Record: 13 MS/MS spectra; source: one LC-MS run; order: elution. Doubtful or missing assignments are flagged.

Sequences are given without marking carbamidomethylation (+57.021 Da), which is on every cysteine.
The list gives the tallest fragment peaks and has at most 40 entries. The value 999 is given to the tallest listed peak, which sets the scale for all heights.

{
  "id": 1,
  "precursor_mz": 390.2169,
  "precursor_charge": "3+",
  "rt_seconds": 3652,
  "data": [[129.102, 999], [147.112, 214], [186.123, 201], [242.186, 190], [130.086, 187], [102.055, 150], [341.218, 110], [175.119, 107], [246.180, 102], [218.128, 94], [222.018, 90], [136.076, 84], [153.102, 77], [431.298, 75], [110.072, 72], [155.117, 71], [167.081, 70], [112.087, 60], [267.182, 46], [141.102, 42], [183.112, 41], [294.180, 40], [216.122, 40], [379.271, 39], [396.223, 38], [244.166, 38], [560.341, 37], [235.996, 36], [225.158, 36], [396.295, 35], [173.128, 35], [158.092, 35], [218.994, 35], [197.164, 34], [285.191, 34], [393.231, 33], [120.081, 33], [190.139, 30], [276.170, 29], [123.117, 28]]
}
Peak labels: 147.112: y1, 246.180: y2, 431.298: y4, 560.341: y5, 242.186: b2, 129.102: y1-H2O, 130.086: y1-NH3, 225.158: b2-NH3, 285.191: internal GKV, 102.055: immonium E
Putative peptide: KLS(ph)LSEGKVK (possible); alternatively KLSLS(ph)EGKVK (possible)
These differ only in where the modification sits.
Neutral mass: 1167.629 Da

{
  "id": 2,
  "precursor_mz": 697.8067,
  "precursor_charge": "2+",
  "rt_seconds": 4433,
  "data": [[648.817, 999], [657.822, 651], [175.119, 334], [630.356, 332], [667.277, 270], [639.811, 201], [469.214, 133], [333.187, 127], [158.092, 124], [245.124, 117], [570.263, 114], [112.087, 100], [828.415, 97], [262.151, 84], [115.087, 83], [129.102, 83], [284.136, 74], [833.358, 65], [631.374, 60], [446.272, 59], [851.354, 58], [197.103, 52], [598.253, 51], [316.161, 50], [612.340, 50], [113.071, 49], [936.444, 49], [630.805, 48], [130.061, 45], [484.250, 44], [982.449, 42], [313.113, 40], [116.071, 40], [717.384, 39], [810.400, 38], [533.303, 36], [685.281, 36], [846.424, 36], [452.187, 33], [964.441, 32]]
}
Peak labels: 175.119: y1, 262.151: y2, 333.187: y3, 446.272: y4, 533.303: y5, 630.356: y6, 570.263: y10²⁺, 313.113: b4, 469.214: b5, 598.253: b6, 158.092: y1-NH3, 245.124: y2-NH3, 316.161: y3-NH3, 612.340: y6-H2O, 828.415: y8-H3PO4, 452.187: b5-NH3, 667.277: b7-H3PO4, 964.441: b10-H3PO4, 648.817: parent-H3PO4²⁺, 112.087: immonium R-NH3
Putative peptide: (pyro)-QGSGRES(ph)PSLASR (confident)
Chemical formula: C52H88N19O24P
Neutral mass: 1393.599 Da

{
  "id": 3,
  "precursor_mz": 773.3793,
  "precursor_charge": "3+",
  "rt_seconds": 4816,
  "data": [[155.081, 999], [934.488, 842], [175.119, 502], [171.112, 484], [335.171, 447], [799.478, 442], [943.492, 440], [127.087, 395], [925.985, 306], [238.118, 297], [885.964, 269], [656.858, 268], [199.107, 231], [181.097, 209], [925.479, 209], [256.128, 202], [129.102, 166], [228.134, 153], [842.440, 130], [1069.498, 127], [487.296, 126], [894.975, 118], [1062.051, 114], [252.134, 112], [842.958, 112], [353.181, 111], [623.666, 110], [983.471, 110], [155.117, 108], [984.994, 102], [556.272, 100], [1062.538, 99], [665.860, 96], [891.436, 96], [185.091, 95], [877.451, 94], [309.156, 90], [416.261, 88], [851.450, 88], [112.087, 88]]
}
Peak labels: 175.119: y1, 416.261: y4, 487.296: y5, 799.478: y8, 891.436: y18²⁺, 983.471: y20²⁺, 155.081: b2, 252.134: b3, 353.181: b4, 656.858: y14-H3PO4²⁺, 842.440: y18-H3PO4²⁺, 885.964: y19-H3PO4²⁺, 934.488: y20-H3PO4²⁺, 1062.051: y23-H3PO4²⁺, 335.171: b4-H2O, 127.087: a2, 171.112: internal AV, 181.097: internal PT-H2O, 185.091: internal PS, 199.107: internal PT, 238.118: internal GPT-H2O, 256.128: internal GPT, 556.272: internal PSGTNV, 112.087: immonium R-NH3
Putative peptide: PGPTPSGTNVGSSGRS(ph)PSKAVAAR (likely); alternatively PGPTPSGTNVGS(ph)SGRSPSKAVAAR (unlikely); alternatively PGPTPSGTNVGSS(ph)GRSPSKAVAAR (unlikely)
These differ only in where the modification sits.
Neutral mass: 2317.116 Da

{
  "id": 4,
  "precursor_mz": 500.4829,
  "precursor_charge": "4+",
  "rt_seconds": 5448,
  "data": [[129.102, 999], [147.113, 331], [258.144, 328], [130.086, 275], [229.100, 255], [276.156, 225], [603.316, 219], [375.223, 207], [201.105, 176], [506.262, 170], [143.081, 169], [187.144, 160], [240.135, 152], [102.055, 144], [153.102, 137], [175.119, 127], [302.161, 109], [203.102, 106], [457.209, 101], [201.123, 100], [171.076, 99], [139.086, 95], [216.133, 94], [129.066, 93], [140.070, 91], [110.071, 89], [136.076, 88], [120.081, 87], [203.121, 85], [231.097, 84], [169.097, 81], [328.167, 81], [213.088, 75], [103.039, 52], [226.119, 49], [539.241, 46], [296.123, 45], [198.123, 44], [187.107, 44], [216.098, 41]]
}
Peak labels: 147.113: y1, 276.156: y2, 375.223: y3, 506.262: y4, 603.316: y5, 302.161: y5²⁺, 216.098: b2, 129.102: y1-H2O, 130.086: y1-NH3, 258.144: y2-H2O, 328.167: internal VPM, 457.209: internal PMVE, 102.055: immonium E
Putative peptide: NTETSKS(ph)PEKDVPMVEK (possible); alternatively NTETS(ph)KSPEKDVPMVEK (unlikely); alternatively NTET(ph)SKSPEKDVPMVEK (unlikely)
These differ only in where the modification sits.
Neutral mass: 1997.902 Da

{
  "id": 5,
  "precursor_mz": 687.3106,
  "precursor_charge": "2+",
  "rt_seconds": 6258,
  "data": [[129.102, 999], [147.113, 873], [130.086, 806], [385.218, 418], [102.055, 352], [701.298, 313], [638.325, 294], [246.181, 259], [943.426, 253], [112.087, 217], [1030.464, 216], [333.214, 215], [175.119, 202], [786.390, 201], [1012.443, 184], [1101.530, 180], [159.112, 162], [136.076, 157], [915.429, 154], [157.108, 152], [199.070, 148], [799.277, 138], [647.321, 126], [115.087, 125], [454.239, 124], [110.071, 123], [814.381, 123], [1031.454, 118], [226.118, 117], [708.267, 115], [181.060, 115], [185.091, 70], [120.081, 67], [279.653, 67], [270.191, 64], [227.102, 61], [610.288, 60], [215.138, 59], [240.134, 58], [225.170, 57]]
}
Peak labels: 147.113: y1, 246.181: y2, 333.214: y3, 270.191: b2, 385.218: b3, 799.277: b6, 129.102: y1-H2O, 130.086: y1-NH3, 454.239: b4-H3PO4, 701.298: b6-H3PO4, 814.381: b7-H3PO4, 943.426: b8-H3PO4, 1030.464: b9-H3PO4, 638.325: parent-H3PO4²⁺, 102.055: immonium E, 112.087: immonium R-NH3
Putative peptide: RLDS(ph)SCLESVK (probable); alternatively RLDSS(ph)CLESVK (unlikely)
These differ only in where the modification sits.
Chemical formula: C52H93N16O23PS
Neutral mass: 1372.607 Da

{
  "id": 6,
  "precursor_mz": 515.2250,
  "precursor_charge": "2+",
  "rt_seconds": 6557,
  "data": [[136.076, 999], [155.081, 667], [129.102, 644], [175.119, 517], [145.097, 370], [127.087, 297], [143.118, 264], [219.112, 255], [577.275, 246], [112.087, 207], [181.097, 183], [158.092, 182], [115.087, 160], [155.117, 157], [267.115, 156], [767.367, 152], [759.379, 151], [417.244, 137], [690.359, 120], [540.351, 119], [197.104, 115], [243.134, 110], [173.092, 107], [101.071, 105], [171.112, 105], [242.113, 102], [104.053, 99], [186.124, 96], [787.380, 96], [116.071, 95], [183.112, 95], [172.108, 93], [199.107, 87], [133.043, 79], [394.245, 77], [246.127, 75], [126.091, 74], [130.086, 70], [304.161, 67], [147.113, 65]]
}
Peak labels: 175.119: y1, 304.161: y2, 417.244: y3, 577.275: y4, 690.359: y5, 173.092: b2, 158.092: y1-NH3, 759.379: y6-H3PO4, 155.081: b2-H2O, 242.113: b3-H3PO4, 145.097: a2, 112.087: immonium R-NH3, 133.043: immonium C(cam)
Putative peptide: TAS(ph)LCLER (confident)
Chemical formula: C38H69N12O17PS
Neutral mass: 1028.435 Da

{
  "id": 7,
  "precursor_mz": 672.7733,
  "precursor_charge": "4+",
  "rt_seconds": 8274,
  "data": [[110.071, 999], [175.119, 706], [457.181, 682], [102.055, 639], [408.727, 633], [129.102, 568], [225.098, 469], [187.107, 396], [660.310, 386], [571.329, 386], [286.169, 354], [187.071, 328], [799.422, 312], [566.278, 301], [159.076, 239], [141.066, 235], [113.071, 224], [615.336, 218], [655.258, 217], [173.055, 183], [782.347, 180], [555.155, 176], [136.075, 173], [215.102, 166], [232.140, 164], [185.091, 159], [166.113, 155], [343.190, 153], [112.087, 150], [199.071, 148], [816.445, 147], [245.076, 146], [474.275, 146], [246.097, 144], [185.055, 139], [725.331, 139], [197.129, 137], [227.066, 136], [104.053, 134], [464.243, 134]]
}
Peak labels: 175.119: y1, 232.140: y2, 816.445: y7, 408.727: y7²⁺, 566.278: y10²⁺, 660.310: y12²⁺, 782.347: y14²⁺, 225.098: b2, 555.155: b4, 615.336: y5-NH3, 799.422: y7-NH3, 464.243: y8-H2O²⁺, 457.181: b4-H3PO4, 141.066: internal GT-H2O, 159.076: internal GT, 185.091: internal PS, 187.071: internal EG, 227.066: internal ED-H2O, 245.076: internal ED, 102.055: immonium E, 104.053: immonium M, 110.071: immonium H, 112.087: immonium R-NH3, 136.075: immonium Y
Putative peptide: HSS(ph)YPAGTEDDEGMGEEPSPFRGR (likely); alternatively HS(ph)SYPAGTEDDEGMGEEPSPFRGR (unlikely)
These differ only in where the modification sits.
Neutral mass: 2687.064 Da

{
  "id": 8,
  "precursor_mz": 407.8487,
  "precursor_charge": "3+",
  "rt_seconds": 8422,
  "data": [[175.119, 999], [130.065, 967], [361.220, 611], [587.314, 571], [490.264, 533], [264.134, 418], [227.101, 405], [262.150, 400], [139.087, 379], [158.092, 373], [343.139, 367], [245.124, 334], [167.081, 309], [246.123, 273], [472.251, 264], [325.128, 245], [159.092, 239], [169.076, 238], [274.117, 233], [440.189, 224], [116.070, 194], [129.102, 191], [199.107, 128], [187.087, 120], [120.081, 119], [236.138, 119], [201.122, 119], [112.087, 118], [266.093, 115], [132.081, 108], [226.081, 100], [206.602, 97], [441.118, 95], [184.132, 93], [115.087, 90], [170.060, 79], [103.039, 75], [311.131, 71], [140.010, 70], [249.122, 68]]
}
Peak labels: 175.119: y1, 262.150: y2, 361.220: y3, 490.264: y4, 587.314: y5, 274.117: b2, 441.118: b3, 158.092: y1-NH3, 245.124: y2-NH3, 472.251: y4-H2O, 343.139: b3-H3PO4, 440.189: b4-H3PO4, 246.123: a2, 199.107: internal PE-CO, 227.101: internal PE, 112.087: immonium R-NH3, 159.092: immonium W
Putative peptide: SWS(ph)PPPEVSR (confident)
Chemical formula: C51H77N14O19P
Neutral mass: 1220.524 Da

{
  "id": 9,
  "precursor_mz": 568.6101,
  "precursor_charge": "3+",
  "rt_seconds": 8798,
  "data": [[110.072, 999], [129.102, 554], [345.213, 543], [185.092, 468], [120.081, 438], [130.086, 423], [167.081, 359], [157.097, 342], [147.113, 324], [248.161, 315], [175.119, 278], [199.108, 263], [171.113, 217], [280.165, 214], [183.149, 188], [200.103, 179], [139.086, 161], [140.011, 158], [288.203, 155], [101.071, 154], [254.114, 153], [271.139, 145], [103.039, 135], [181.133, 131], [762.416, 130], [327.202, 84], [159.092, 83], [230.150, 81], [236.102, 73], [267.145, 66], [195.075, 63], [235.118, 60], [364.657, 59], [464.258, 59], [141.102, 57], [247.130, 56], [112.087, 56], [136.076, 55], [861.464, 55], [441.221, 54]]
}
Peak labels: 147.113: y1, 248.161: y2, 345.213: y3, 762.416: y7, 185.092: b2, 129.102: y1-H2O, 130.086: y1-NH3, 230.150: y2-H2O, 327.202: y3-H2O, 167.081: b2-H2O, 254.114: b3-H3PO4, 157.097: a2, 171.113: internal VA, 199.108: internal PT, 200.103: internal AQ, 271.139: internal AQA, 101.071: immonium Q, 110.072: immonium H, 120.081: immonium F
Putative peptide: SPS(ph)PLSGHVAQAFPTK (likely); alternatively S(ph)PSPLSGHVAQAFPTK (unlikely); alternatively SPSPLS(ph)GHVAQAFPTK (unlikely)
These differ only in where the modification sits.
Neutral mass: 1702.808 Da

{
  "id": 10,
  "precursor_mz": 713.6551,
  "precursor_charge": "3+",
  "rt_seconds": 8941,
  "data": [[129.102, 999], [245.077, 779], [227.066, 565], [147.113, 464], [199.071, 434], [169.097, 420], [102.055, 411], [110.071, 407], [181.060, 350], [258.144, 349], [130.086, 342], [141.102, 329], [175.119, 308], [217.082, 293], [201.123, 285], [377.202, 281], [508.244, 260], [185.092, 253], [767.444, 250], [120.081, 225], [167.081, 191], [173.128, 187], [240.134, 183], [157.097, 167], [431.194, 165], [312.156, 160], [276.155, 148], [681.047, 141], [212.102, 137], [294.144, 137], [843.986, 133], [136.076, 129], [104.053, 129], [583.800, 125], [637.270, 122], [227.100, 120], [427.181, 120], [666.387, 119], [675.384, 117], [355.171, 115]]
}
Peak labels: 147.113: y1, 276.155: y2, 377.202: y3, 508.244: y4, 245.077: b2, 129.102: y1-H2O, 130.086: y1-NH3, 258.144: y2-H2O, 583.800: y10-H3PO4²⁺, 227.066: b2-H2O, 427.181: b4-H2O, 102.055: a1, 217.082: a2, 141.102: internal PA-CO, 157.097: internal SP-CO, 167.081: internal SP-H2O, 169.097: internal PA, 173.128: internal LS-CO, 185.092: internal SP, 201.123: internal LS, 212.102: internal PN, 431.194: internal PAFD, 104.053: immonium M, 110.071: immonium H, 120.081: immonium F
Putative peptide: EDLSPAFDHS(ph)PNKIMTEK (likely); alternatively EDLS(ph)PAFDHSPNKIMTEK (unlikely)
These differ only in where the modification sits.
Neutral mass: 2137.943 Da

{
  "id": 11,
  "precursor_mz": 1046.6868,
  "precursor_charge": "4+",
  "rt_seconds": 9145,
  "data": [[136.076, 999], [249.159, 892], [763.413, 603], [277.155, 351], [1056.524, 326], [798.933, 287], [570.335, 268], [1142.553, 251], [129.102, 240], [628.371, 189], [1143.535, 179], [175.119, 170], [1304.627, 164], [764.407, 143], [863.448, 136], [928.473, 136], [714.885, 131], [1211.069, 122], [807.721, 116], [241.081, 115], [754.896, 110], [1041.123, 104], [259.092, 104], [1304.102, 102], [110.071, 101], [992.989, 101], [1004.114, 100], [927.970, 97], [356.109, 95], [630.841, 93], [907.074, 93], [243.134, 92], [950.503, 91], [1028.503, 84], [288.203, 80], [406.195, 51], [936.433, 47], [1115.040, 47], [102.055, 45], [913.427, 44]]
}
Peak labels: 175.119: y1, 570.335: y6, 950.503: y10, 630.841: y13²⁺, 714.885: y15²⁺, 763.413: y16²⁺, 798.933: y17²⁺, 863.448: y18²⁺, 927.970: y19²⁺, 1056.524: y22²⁺, 1142.553: y24²⁺, 1211.069: y25²⁺, 807.721: y25³⁺, 1304.102: y27²⁺, 936.433: y29³⁺, 277.155: b2, 406.195: b3, 754.896: y16-NH3²⁺, 249.159: a2, 241.081: internal EE-H2O, 243.134: internal LE, 259.092: internal EE, 102.055: immonium E, 110.071: immonium H, 136.076: immonium Y, 928.473: y19²⁺ M+1
Putative peptide: YLEEDNS(ph)DESDAEGEHGDGAEEEAPPAGPRPGPEPAGLGR (possible); alternatively YLEEDNSDES(ph)DAEGEHGDGAEEEAPPAGPRPGPEPAGLGR (possible)
These differ only in where the modification sits.
Neutral mass: 4182.718 Da

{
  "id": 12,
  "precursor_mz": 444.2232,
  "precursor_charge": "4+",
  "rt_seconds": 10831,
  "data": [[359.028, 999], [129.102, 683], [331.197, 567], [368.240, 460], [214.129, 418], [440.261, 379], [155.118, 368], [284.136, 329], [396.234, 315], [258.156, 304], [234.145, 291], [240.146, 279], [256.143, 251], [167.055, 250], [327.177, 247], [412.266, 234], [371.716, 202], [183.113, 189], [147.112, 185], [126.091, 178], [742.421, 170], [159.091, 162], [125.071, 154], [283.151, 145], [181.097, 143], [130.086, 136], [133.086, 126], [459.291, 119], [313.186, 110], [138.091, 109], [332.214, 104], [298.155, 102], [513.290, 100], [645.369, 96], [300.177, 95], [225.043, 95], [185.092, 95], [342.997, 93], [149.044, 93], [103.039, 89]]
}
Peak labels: 147.112: y1, 234.145: y2, 331.197: y3, 459.291: y4, 645.369: y5, 742.421: y6, 371.716: y6²⁺, 258.156: b2, 129.102: y1-H2O, 130.086: y1-NH3, 313.186: y3-H2O, 513.290: y9-H3PO4²⁺, 240.146: b2-H2O, 327.177: b3-H3PO4, 440.261: b4-H3PO4, 159.091: immonium W
Putative peptide: RTS(ph)IIS(ph)LTPWKPSK (possible); alternatively RTS(ph)IISLT(ph)PWKPSK (possible)
These differ only in where the modification sits.
Neutral mass: 1772.864 Da

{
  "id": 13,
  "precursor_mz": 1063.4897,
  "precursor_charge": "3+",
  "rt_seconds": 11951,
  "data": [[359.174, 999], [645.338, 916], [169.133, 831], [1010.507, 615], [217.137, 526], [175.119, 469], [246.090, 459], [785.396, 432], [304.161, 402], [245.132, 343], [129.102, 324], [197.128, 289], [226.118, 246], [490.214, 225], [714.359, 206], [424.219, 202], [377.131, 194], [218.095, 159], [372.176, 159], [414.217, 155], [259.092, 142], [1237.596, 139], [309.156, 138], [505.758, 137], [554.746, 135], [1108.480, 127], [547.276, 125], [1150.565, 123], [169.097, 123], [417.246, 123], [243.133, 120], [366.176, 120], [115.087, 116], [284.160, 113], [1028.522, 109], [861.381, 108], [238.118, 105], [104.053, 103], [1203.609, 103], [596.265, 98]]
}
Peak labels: 175.119: y1, 304.161: y2, 417.246: y3, 645.338: y5, 1108.480: y9, 554.746: y9²⁺, 245.132: b2, 359.174: b3, 490.214: b4, 861.381: b7, 1203.609: b10, 714.359: y6-H3PO4, 785.396: y7-H3PO4, 1010.507: y9-H3PO4, 505.758: y9-H3PO4²⁺, 596.265: y10-H3PO4²⁺, 217.137: a2, 169.097: internal PA, 169.133: internal PV-CO, 197.128: internal PV, 218.095: internal MN-CO, 226.118: internal PQ, 243.133: internal IE, 246.090: internal MN, 259.092: internal EE, 284.160: internal PVS, 372.176: internal IEE, 377.131: internal MNM, 104.053: immonium M
Putative peptide: IMNMIEEIKTPASTPVSGT(ph)PQAS(ph)PMIER (possible); alternatively IMNMIEEIKTPASTPVS(ph)GTPQAS(ph)PMIER (unlikely); alternatively IMNMIEEIKTPAST(ph)PVSGTPQAS(ph)PMIER (unlikely)
These differ only in where the modification sits.
Neutral mass: 3187.447 Da

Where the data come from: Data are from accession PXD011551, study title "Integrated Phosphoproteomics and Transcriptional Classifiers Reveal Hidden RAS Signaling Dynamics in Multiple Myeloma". The sample was taken from Homo sapiens. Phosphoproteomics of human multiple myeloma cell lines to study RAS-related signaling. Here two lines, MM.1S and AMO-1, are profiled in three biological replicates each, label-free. Experimental condition: health: multiple myeloma; strain: MM.1S; extract: phosphopeptide enrichment (Fe3+-IMAC). The sample was digested using trypsin. Instrument: Q Exactive Plus (fragmentation by HCD).